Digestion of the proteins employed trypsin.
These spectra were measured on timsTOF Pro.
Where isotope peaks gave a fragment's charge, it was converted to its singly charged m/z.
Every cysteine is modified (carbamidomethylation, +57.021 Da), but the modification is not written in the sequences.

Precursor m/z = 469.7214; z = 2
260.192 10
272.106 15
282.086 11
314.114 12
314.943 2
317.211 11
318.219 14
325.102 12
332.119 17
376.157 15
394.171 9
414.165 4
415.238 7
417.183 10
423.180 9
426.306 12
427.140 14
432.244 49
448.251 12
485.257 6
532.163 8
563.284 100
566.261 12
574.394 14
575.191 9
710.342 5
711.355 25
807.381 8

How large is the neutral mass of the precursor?
Evaluating 2 × (m/z − 1.00728) gives 937.428 Da.

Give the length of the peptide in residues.
8 residues.

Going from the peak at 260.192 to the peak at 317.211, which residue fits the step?
The residue matching the gap of 57.019 is glycine (G), residue mass 57.021.

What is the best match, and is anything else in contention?
NNFMDGLK
Certainty: probable

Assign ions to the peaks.
y2+	260.192
y3+	317.211
b3+	376.157
y4+	432.244
y5+	563.284
y6+	710.342
y7-NH3+	807.381

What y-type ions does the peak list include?
y2, y3, y4, y5 and y6.

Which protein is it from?
Calponin-1 (Cnn1, Q08091), residues 48 to 55.

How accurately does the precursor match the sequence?
Error -4.8 ppm vs. calculated m/z 469.7237.

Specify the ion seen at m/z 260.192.
Assignment for m/z 260.192: y2+, i.e. the last 2 residues (LK), charge 1+.